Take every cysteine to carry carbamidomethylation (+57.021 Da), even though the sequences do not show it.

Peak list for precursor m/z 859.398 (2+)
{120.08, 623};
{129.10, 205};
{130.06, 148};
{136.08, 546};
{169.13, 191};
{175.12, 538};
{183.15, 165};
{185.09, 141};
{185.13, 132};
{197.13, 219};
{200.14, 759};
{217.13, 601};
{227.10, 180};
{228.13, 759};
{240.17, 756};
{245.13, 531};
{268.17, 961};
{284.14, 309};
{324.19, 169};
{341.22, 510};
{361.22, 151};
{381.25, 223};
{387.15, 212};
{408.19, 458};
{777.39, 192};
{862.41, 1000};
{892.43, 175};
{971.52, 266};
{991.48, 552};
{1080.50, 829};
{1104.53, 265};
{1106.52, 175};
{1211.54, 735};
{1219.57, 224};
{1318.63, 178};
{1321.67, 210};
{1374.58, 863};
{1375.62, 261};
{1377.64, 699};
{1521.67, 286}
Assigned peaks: 175.12 (y1 +R) | 777.39 (y6) | 892.43 (y7 +D) | 1080.50 (y9 +ST) | 1211.54 (y10 +M) | 1521.67 (y12 +FY) | 197.13 (b2 +VP) | 169.13 (a2) | 408.19 (int. PFY) | 120.08 (immonium F) | 136.08 (immonium Y)
Shortlist:
  VPFYMSTDCESILR - 99%
Molecular formula: C75H116N18O24S2
Cleavages seen: 6 of 13
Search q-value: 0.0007
From protein: MAP/microtubule affinity-regulating kinase 4 (Mark4, Q8CIP4)
Protein's organism: Mus musculus
Neutral mass: 1716.781 Da
Stretches of unproven order: V1-P2, F3-Y4, S6-T7, C9-L13

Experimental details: The sample derives from Mus musculus. Sample conditions: material: whole brain lysate immunoprecipitate; treatment: anti-Gαo IP, GTPγS; dose: 100 µM nucleotide; extract: gel plug in-gel tryptic digest. The protease here was trypsin. The mass spectrometer used for acquisition was Q Exactive Plus.